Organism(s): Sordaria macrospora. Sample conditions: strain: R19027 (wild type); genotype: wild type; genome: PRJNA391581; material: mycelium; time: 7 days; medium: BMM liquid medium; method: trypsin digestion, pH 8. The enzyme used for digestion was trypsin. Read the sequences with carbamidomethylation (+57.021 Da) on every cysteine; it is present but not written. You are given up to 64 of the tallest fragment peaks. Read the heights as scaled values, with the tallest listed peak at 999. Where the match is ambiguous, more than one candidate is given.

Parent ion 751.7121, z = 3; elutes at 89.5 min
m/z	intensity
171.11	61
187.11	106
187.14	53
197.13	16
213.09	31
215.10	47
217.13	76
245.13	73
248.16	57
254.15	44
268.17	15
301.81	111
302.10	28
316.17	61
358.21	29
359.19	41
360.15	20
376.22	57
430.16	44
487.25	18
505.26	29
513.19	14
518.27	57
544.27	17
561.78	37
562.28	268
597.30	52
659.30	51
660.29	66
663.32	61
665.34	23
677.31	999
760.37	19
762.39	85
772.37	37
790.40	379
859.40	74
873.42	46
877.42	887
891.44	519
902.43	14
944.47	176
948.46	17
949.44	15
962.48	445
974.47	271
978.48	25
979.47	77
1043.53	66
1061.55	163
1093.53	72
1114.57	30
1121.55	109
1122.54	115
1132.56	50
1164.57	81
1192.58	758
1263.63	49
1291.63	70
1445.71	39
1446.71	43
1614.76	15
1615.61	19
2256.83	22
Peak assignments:
171.11	internal AV
187.11	a2
213.09	internal PD
215.10	b2
217.13	internal FP-CO
245.13	internal FP
248.16	y2
302.10	internal N(deam)GE
316.17	internal PFA
358.21	y3-H2O
359.19	y3-NH3
360.15	internal FPD
376.22	y3
430.16	internal N(deam)GEQ
487.25	y4-H2O
505.26	y4
518.27	b4
544.27	y5-H2O
562.28	y5
659.30	y6-H2O
660.29	y6-NH3
665.34	b5
677.31	y6
762.39	b6
790.40	y7
859.40	b7-H2O
873.42	y8-H2O
877.42	b7
891.44	y8
944.47	y9-H2O
962.48	y9
974.47	b8
1043.53	y10-H2O
1061.55	y10
1114.57	y11-H2O
1121.55	b9
1192.58	b10
1291.63	b11
1445.71	b13-H2O
1446.71	b13-NH3
Candidates, best first: {"DVFRFPDPFAVATIN(deam)GEQTK": "confident"}
PTMs: deamidation on N15; Theoretical neutral mass: 2252.1113 Da; Precursor mass error: +1.4 ppm; Explained intensity: 86%; Bond coverage: 16 of 19; Source protein: E3 ubiquitin-protein ligase (SMACR_06117, A0A8S8ZZX6); Residues: 29-48; Species: Sordaria macrospora; Order not shown by the fragments: D1-V2, F3-R4, T19-K20